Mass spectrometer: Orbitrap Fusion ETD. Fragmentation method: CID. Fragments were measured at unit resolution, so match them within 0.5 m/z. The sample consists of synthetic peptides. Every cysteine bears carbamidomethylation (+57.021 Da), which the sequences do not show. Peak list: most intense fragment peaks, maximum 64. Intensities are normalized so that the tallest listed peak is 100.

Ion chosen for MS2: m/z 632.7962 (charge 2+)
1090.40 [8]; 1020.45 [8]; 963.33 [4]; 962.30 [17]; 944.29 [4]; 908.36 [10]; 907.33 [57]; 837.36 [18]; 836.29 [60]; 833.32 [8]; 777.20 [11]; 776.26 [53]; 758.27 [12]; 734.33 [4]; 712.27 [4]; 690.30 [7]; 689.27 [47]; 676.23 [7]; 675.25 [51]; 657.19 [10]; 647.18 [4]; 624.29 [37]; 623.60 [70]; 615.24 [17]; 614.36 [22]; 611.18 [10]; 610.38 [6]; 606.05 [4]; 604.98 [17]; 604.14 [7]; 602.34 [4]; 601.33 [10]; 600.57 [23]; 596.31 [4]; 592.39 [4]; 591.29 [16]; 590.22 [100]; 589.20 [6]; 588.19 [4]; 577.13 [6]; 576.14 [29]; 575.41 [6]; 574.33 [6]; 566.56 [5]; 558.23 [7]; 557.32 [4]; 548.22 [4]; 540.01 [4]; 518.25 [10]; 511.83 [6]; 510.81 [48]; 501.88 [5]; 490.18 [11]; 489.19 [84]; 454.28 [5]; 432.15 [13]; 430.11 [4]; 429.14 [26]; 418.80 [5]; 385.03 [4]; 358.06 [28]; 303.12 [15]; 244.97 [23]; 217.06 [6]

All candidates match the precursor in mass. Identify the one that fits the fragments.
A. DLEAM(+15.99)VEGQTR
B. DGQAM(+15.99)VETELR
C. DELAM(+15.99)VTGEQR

Best fit: C
Matching the b and y ions to the spectrum gives 13 for A, 4 for B and 21 for C.

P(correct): 99%
What each peak is: 217.06 is a2, 244.97 is b2, 303.12 is y2, 358.06 is b3, 418.80 is y7++, 429.14 is b4, 430.11 is b4 isotope, 432.15 is y3, 454.28 is y8++, 489.19 is y4, 490.18 is y4 isotope, 510.81 is y9++, 548.22 is a5, 558.23 is b5-H2O, 575.41 is y10++, 576.14 is b5, 577.13 is b5 isotope, 590.22 is y5, 591.29 is y5 isotope, 623.60 is parent-H2O++, 647.18 is a6, 657.19 is b6-H2O, 675.25 is b6, 676.23 is b6 isotope, 689.27 is y6, 690.30 is y6 isotope, 758.27 is b7-H2O, 776.26 is b7, 777.20 is b7 isotope, 833.32 is b8, 836.29 is y7, 837.36 is y7 isotope, 907.33 is y8, 908.36 is y8 isotope, 944.29 is b9-H2O, 962.30 is b9, 963.33 is b9 isotope, 1020.45 is y9, 1090.40 is b10